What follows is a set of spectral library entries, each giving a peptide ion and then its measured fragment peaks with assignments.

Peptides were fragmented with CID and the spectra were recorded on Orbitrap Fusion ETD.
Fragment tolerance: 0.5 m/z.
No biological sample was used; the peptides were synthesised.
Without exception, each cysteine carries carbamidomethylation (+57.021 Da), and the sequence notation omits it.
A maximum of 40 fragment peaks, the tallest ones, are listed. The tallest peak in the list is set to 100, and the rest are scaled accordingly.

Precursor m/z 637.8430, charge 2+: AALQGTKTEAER
<peaks>
628.7  100 "precursor-H2O(2+)";
891.5  98 "y8";
567.0  84 "y10(2+)";
629.4  69;
501.7  56;
605.3  53 "y5";
892.4  29 "y8 M+1";
1019.5  27 "y9";
619.7  25;
733.4  24 "y6";
834.5  21 "y7";
510.4  20 "y9(2+)";
620.5  20;
602.5  17 "y11(2+)";
375.2  15 "y3";
606.3  15 "y5 M+1";
615.8  14;
504.2  13 "y4";
502.5  11;
916.5  11;
242.2  10;
900.5  10 "b9";
1002.5  10 "y9-NH3";
549.2  8;
1100.6  8 "b11";
256.2  8 "b3";
1020.6  7 "y9 M+1";
558.3  7;
734.5  7 "y6 M+1";
915.4  7;
492.8  7;
458.9  7;
384.3  7 "b4";
584.5  6;
446.3  6 "y8(2+)";
211.1  6;
835.5  6 "y7 M+1";
616.6  6;
412.2  6;
458.1  6
</peaks>
Chance of being right: 0.99